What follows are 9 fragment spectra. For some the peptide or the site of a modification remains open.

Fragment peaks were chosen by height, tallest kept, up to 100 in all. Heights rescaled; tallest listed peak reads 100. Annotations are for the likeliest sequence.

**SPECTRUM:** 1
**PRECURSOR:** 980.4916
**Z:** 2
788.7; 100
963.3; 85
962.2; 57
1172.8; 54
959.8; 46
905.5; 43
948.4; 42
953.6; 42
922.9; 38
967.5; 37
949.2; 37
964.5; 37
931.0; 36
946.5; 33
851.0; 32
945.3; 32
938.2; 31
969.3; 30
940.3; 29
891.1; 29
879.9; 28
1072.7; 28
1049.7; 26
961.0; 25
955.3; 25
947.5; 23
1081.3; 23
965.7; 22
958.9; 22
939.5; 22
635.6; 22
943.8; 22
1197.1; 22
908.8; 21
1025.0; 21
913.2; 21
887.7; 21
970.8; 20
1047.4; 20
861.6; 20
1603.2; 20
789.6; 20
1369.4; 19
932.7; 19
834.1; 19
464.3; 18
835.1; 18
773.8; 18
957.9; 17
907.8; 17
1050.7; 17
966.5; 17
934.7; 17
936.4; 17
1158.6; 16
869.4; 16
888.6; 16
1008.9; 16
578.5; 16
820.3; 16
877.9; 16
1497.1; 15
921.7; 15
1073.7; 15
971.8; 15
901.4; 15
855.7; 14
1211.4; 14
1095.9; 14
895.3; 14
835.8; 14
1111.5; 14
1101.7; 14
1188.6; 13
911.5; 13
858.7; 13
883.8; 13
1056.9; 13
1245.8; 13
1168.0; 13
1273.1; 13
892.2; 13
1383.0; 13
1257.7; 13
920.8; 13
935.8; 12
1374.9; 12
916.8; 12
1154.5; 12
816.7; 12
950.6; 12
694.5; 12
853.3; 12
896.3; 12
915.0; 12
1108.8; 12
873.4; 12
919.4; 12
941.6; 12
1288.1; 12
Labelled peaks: 788.7: y7; 1172.8: b10; 887.7: y8; 789.6: y7 13C; 464.3: y4; 578.5: y5; 858.7: y15^2+; 1245.8: y11; 1383.0: b12; 1374.9: y12; 816.7: b7
Assignment: M(ox)PIVEETEQVPINPYGK
How sure: strong, 90%

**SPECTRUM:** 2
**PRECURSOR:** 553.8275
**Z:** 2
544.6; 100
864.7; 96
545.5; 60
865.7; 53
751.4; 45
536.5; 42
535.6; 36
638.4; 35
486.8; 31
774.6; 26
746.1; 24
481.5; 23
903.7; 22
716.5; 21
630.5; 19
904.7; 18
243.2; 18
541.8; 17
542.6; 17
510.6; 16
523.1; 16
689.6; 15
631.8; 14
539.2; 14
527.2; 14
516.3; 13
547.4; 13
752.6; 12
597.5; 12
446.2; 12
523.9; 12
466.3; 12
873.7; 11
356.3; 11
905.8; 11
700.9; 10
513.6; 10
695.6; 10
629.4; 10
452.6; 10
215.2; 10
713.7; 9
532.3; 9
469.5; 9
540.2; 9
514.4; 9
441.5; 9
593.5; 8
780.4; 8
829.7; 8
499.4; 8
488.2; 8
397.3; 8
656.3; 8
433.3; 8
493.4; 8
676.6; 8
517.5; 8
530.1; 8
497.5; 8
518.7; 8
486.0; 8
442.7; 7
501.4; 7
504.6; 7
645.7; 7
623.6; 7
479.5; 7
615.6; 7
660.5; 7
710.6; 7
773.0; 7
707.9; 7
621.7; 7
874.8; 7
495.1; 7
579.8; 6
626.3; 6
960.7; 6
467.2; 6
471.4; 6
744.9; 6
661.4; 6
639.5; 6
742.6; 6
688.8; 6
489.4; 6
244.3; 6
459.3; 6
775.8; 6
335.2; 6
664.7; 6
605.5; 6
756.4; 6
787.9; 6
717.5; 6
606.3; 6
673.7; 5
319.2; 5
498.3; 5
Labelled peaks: 544.6: precursor-18^2+; 864.7: y7; 865.7: y7 13C; 751.4: y6; 638.4: y5; 243.2: b2; 510.6: y4; 752.6: y6 13C; 597.5: b5; 873.7: b7; 356.3: b3; 215.2: a2; 469.5: b4; 397.3: y3; 493.4: y4-17; 710.6: b6; 874.8: b7 13C; 960.7: b8; 639.5: y5 13C
Assignment: LELLQIYSK
How sure: very strong, 99%

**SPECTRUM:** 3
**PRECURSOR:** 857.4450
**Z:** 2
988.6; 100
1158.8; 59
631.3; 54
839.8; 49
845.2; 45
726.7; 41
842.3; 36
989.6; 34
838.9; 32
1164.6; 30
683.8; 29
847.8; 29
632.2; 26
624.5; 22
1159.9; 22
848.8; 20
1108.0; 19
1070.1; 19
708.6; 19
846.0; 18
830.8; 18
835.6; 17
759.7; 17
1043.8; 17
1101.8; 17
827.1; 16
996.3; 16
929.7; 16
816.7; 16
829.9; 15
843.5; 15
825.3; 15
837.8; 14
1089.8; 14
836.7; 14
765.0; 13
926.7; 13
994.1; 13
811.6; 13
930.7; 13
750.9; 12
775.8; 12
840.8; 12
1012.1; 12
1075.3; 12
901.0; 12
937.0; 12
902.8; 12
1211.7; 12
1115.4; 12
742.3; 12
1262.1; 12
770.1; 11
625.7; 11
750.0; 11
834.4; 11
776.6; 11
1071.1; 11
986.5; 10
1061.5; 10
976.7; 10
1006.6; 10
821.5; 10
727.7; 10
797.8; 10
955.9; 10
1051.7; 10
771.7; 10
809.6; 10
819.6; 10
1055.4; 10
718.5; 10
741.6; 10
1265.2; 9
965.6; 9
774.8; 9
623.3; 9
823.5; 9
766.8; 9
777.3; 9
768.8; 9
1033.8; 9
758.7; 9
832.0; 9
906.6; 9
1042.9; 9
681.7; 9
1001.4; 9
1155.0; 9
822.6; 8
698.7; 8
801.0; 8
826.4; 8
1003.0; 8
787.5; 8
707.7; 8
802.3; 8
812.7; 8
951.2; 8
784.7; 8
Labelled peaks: 988.6: y7; 1158.8: y9; 726.7: b7; 989.6: y7 13C; 1159.9: y9 13C; 708.6: b7-18; 1101.8: b10 or y8; 727.7: b7 13C
Assignment: TLELVGLPDYYFQR
How sure: strong, 90%

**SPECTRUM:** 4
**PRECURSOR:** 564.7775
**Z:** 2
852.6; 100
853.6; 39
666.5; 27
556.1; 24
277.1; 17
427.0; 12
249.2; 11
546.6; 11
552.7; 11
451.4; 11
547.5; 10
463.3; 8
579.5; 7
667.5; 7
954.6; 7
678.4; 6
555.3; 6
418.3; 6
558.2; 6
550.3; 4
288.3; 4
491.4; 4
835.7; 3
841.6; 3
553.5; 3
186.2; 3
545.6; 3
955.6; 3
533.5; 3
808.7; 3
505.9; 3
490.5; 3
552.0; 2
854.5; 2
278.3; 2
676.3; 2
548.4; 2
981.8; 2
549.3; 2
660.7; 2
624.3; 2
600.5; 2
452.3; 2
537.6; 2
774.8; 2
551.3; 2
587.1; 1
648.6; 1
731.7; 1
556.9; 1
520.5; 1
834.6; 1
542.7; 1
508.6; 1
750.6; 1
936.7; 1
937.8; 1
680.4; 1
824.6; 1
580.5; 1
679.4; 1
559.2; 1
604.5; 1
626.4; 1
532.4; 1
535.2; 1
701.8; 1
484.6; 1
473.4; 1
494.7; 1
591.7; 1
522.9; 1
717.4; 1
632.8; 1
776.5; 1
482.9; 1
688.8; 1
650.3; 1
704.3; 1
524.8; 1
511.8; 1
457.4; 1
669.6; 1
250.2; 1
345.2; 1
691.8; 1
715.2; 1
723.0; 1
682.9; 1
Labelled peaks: 852.6: y6; 853.6: y6 13C; 666.5: y5; 556.1: precursor-18^2+; 277.1: b2; 427.0: y6^2+; 249.2: a2; 451.4: y3; 463.3: b3; 579.5: y4; 667.5: y5 13C; 954.6: b7; 678.4: b5; 550.3: b4; 288.3: y2; 491.4: y7^2+; 835.7: y6-17; 841.6: b6; 955.6: b7 13C; 452.3: y3 13C; 551.3: b4 13C; 580.5: y4 13C; 679.4: b5 13C
Assignment: FEWSQYLR
How sure: very strong, 99%

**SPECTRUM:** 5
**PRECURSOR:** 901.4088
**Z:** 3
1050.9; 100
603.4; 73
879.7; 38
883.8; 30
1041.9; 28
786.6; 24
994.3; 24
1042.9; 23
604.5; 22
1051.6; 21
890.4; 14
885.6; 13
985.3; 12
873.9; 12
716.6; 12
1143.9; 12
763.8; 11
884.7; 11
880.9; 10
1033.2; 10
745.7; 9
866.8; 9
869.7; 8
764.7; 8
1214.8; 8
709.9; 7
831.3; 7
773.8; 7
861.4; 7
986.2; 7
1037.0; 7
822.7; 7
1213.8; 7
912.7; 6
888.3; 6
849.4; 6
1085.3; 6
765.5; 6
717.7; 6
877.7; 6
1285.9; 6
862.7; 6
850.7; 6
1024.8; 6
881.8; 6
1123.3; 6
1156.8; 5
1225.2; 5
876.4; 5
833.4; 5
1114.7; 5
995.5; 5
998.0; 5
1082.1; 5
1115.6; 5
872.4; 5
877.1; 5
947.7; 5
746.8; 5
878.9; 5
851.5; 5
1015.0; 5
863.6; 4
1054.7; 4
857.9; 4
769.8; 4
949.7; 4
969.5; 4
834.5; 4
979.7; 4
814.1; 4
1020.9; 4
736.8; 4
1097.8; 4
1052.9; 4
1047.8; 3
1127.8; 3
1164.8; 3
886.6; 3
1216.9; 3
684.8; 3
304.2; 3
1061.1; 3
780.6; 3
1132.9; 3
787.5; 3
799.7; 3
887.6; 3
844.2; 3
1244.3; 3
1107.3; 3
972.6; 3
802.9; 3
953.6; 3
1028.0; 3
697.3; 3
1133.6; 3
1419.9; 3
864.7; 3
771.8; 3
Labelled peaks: 1050.9: b19^2+; 603.4: y5; 879.7: y7; 1041.9: b19-18^2+; 994.3: b18^2+; 604.5: y5 13C; 885.6: b8-17; 985.3: b18-18^2+; 716.6: y6; 880.9: y7 13C; 745.7: b14^2+; 1213.8: y10; 717.7: y6 13C; 850.7: y15^2+; 1156.8: y9; 886.6: b8-17 13C; 304.2: y2
Assignment: DLEETDKATESQAAGNYYIPSDER
How sure: strong, 90%

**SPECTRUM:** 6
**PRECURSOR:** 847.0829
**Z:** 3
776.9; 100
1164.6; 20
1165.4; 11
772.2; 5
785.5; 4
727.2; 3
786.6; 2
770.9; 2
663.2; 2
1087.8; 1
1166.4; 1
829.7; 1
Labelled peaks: 785.5: y7; 727.2: y15^2+; 786.6: y7 13C
Assignment: IVPADDTEFVKPAGGAADPEAPESR
How sure: weak, 60%
Close rivals: something unlisted [weak, 40%]

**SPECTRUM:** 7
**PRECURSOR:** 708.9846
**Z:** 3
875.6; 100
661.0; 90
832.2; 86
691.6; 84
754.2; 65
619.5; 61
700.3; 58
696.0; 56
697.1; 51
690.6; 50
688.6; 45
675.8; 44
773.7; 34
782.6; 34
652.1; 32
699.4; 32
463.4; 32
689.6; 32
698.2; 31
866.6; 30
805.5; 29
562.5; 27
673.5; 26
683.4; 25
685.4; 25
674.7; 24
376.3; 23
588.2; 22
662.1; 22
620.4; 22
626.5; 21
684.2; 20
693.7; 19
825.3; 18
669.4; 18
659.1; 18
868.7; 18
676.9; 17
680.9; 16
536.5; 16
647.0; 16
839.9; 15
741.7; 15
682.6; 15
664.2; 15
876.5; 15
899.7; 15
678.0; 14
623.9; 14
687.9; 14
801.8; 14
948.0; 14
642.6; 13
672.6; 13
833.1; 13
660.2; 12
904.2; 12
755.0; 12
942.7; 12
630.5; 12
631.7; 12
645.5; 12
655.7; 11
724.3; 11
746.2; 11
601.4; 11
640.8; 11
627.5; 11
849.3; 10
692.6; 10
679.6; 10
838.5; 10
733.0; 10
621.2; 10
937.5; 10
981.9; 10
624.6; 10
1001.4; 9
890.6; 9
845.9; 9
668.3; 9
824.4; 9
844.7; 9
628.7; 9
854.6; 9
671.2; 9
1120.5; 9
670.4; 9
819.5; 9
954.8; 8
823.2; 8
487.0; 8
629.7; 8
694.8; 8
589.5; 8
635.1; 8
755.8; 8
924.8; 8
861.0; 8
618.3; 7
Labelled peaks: 875.6: b16^2+; 661.0: b11^2+; 832.2: b15^2+; 754.2: b13^2+; 619.5: y7; 773.7: b14-18^2+; 782.6: b14^2+; 463.4: y5; 805.5: y9; 562.5: y6; 376.3: y4; 620.4: y7 13C; 825.3: y16^2+; 904.2: b17^2+; 819.5: b7; 589.5: y12^2+
Assignment: AFEEGEREDQEVSGVSGSGR
How sure: strong, 90%

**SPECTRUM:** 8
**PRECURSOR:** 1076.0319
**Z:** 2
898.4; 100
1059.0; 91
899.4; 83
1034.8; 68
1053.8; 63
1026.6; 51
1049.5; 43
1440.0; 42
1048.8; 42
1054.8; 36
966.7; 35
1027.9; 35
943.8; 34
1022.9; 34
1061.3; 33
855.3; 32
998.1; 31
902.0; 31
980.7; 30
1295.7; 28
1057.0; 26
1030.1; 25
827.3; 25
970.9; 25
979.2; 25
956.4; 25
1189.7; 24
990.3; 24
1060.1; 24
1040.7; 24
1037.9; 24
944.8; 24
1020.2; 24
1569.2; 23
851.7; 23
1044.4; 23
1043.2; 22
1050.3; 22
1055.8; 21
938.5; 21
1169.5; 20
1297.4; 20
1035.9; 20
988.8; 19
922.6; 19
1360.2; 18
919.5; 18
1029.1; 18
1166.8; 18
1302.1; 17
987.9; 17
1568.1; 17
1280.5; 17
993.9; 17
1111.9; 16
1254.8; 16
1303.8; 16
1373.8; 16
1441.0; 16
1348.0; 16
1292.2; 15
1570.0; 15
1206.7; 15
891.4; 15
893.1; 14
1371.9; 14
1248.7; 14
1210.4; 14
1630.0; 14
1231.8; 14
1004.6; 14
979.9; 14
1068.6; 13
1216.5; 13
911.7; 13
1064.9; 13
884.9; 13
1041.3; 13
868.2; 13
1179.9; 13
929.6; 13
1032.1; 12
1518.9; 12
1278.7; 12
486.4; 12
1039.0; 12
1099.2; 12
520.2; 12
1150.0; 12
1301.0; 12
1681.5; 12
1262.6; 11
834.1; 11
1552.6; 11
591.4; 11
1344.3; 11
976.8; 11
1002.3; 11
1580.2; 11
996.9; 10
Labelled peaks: 1053.8: y9; 1440.0: y13; 1054.8: y9 13C; 966.7: y8; 851.7: y7; 1166.8: y10; 1568.1: y14; 1441.0: y13 13C; 486.4: y4; 1301.0: b12
Assignment: IQTQIQDASLSDYDSPLTR
How sure: strong, 90%

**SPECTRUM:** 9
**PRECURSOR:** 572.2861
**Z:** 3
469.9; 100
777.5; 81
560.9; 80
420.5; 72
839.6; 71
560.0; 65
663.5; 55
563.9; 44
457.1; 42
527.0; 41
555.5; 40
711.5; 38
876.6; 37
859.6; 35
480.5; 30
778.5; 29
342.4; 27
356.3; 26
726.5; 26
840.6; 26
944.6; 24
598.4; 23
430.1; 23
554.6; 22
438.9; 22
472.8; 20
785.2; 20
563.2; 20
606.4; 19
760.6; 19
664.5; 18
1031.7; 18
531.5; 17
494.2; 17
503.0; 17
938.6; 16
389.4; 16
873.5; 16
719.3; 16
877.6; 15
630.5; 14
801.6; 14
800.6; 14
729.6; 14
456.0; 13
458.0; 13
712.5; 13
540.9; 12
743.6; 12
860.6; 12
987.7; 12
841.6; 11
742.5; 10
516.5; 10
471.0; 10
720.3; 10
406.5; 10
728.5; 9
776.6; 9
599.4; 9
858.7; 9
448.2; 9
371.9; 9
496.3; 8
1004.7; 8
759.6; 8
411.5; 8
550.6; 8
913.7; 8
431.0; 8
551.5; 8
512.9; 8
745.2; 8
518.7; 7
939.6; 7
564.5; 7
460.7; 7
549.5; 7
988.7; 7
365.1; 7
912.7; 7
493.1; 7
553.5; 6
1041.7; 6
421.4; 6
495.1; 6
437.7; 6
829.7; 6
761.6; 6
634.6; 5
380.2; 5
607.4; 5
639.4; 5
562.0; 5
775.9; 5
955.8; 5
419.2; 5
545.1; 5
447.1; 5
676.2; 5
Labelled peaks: 469.9: b8^2+; 777.5: y8; 420.5: b7^2+; 839.6: b7; 663.5: y7; 527.0: b9^2+; 555.5: b10^2+; 711.5: b6; 876.6: y9; 778.5: y8 13C; 356.3: b6^2+; 840.6: b7 13C; 598.4: b5; 438.9: y9^2+; 785.2: b15^2+; 606.4: y6; 664.5: y7 13C; 503.0: y10^2+; 938.6: b8; 389.4: y8^2+; 877.6: y9 13C; 712.5: b6 13C; 599.4: b5 13C; 939.6: b8 13C; 549.5: y5; 634.6: b12^2+; 607.4: y6 13C
Assignment: AHLM(ox)EIQVNGGTTAEK
How sure: very strong, 99%

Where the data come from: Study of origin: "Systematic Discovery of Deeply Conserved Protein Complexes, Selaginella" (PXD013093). Organism(s): Selaginella moellendorffii. Co-fractionation mass spectrometry of a native protein extract from the spike moss Selaginella moellendorffii to discover conserved protein complexes. One extract from green tissue was separated by size exclusion chromatography and by a triple-column ion exchange series, and each fraction was analysed by LC-MS/MS. Proteolytic enzyme: trypsin. Mass spectrometer used: Orbitrap Fusion Lumos. Expect fragment mass errors of up to 0.5 m/z.